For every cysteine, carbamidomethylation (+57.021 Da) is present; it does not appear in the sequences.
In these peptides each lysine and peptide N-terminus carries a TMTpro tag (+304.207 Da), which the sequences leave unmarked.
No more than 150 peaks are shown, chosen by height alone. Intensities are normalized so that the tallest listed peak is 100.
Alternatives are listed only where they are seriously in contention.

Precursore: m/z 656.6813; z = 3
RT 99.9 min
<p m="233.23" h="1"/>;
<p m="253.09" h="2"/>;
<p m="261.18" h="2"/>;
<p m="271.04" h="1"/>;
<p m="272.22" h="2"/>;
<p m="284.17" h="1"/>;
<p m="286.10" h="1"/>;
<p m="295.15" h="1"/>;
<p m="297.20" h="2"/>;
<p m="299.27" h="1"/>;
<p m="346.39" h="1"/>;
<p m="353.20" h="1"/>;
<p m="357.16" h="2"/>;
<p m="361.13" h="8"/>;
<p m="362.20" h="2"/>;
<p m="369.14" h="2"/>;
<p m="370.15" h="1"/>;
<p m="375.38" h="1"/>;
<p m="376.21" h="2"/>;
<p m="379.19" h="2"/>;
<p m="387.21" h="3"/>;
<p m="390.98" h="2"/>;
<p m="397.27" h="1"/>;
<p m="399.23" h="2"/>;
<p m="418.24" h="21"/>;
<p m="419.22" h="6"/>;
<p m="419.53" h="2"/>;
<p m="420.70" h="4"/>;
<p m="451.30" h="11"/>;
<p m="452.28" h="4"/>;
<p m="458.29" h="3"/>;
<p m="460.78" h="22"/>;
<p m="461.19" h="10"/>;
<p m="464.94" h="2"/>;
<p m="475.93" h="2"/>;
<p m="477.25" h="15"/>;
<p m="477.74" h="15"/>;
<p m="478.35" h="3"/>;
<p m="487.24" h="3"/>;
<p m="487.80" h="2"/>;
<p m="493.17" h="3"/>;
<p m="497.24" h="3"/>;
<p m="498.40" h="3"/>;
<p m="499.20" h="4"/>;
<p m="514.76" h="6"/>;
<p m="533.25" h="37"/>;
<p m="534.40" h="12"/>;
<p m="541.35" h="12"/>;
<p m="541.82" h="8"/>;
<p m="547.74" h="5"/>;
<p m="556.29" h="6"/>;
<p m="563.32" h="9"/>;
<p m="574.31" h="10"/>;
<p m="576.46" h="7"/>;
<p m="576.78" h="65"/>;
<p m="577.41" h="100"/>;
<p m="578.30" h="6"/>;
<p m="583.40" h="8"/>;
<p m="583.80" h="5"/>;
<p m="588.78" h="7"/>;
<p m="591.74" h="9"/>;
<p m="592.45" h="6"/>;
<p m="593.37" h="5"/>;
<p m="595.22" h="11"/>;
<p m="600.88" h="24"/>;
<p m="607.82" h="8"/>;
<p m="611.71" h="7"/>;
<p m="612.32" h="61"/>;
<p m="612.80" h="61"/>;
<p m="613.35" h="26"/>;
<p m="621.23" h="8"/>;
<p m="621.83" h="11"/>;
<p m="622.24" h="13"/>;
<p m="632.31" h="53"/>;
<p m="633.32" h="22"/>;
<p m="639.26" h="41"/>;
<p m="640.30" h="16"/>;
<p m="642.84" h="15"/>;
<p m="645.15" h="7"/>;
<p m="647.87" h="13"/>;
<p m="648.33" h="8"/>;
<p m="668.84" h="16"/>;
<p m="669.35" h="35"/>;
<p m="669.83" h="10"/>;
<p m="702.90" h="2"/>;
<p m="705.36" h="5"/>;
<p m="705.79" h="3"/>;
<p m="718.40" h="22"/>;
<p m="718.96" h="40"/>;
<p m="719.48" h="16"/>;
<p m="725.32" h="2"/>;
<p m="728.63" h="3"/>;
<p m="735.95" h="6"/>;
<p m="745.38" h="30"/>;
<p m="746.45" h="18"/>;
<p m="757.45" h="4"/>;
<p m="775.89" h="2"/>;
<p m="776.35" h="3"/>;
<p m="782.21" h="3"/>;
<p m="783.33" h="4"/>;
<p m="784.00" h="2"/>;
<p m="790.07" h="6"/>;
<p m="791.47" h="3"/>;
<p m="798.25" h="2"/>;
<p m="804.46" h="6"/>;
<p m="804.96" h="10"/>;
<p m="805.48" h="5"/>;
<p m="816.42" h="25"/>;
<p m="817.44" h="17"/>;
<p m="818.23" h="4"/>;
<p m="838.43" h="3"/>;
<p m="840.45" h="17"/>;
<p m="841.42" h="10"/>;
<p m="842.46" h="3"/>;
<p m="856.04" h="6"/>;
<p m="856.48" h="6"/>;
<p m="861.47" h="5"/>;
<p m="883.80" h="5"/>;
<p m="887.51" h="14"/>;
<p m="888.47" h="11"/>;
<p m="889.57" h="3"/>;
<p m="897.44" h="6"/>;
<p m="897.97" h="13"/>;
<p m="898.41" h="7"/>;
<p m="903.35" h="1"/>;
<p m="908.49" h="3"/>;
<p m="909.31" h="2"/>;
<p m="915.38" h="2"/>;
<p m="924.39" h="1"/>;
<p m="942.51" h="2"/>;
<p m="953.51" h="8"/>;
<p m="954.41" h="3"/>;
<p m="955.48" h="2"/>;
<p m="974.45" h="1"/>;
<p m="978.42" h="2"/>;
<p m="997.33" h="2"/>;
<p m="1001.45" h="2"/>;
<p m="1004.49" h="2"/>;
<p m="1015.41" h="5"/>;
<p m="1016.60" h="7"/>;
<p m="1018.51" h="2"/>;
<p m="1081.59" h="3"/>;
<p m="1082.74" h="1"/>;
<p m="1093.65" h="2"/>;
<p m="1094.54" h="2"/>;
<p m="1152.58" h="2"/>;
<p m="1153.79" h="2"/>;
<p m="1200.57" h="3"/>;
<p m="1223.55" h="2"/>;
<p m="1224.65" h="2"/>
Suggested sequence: AEMFGLQAAIVDGWR, probability 99%
Formula: C83[13C]7H139N21[15N]2O24S
Precursor error: -2.0 ppm
Explained intensity: 39%
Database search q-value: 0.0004
Protein match: Endoribonuclease YbeY (ybeY, A0A291Q863)
Order taken from the database: E2-F4, W14-R15
Marked peaks:
| m/z | ion |
|---|---|
| 361.13 | y2 |
| 418.24 | y3 |
| 533.25 | y4 |
| 632.31 | y5 |
| 745.38 | y6 |
| 816.42 | y7 |
| 887.51 | y8 |
| 376.21 | b1 |
| 783.33 | b4 |
| 840.45 | b5 |
| 953.51 | b6 |
| 1081.59 | b7 |
| 541.35 | b7 2+ |
| 1152.58 | b8 |
| 576.78 | b8 2+ |
| 1223.55 | b9 |
| 612.80 | b9 2+ |
| 669.35 | b10 2+ |
| 718.40 | b11 2+ |
| 804.46 | b13 2+ |
| 487.24 | b2-H2O |
| 477.25 | a2 or b6 2+ |
| 362.20 | y2 iso1 |
| 419.22 | y3 iso1 |
| 534.40 | y4 iso1 |
| 633.32 | y5 iso1 |
| 746.45 | y6 iso1 |
| 817.44 | y7 iso1 |
| 841.42 | b5 iso1 |
| 954.41 | b6 iso1 |
| 1082.74 | b7 iso1 |
| 1224.65 | b9 iso1 |

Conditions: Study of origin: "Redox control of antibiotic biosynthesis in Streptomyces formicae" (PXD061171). Species sampled: Streptomyces formicae. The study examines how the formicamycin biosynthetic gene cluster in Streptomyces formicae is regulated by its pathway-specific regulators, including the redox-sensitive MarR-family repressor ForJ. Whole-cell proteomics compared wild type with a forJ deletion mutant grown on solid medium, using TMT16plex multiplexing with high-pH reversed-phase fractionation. Conditions of this sample: material: whole-cell biomass; medium: SFM agar; time: 5 days growth. Digest: trypsin. MS2 spectra: CID, acquired on Orbitrap Eclipse. Fragment masses are of low resolution, good to about 0.5 m/z.